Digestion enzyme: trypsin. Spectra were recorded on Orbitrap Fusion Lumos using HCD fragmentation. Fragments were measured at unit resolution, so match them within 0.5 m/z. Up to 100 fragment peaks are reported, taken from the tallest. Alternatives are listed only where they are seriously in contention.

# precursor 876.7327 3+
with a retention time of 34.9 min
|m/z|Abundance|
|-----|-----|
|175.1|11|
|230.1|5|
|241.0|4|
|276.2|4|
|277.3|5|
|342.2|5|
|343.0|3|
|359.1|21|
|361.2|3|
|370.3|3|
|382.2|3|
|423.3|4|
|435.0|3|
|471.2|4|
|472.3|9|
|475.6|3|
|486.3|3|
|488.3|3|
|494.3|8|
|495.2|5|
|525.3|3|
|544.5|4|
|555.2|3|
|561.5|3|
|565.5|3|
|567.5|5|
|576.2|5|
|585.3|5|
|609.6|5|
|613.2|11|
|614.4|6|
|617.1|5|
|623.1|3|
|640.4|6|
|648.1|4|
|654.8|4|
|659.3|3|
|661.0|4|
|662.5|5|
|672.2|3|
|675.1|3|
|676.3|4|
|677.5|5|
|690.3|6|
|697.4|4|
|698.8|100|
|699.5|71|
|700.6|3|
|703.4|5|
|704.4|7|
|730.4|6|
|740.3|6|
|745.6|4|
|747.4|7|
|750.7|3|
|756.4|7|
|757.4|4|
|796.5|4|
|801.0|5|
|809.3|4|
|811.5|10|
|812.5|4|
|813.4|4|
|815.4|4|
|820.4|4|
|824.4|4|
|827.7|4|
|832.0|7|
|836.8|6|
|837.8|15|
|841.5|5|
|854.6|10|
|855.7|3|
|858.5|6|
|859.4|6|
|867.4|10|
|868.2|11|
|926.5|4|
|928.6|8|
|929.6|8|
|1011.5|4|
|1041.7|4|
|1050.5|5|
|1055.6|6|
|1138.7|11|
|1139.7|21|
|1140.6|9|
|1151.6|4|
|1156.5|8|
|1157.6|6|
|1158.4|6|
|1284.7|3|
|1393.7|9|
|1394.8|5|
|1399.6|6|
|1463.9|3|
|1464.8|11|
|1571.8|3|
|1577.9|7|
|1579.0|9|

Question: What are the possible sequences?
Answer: TQEIINQASSSANQTEDAMDAFTR (prob. 99%)

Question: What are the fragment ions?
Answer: 175.1 [y1], 230.1 [b2], 276.2 [y2], 342.2 [b3-17], 359.1 [b3], 423.3 [y3], 472.3 [b4], 494.3 [y4], 585.3 [b5], 699.5 [b6 or y12(2+)], 740.3 [y6], 811.5 [y7], 812.5 [y7+i], 926.5 [y8], 1156.5 [y10], 1157.6 [y10+i], 1284.7 [y11]

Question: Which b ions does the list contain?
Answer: b2, b3, b4 and b5.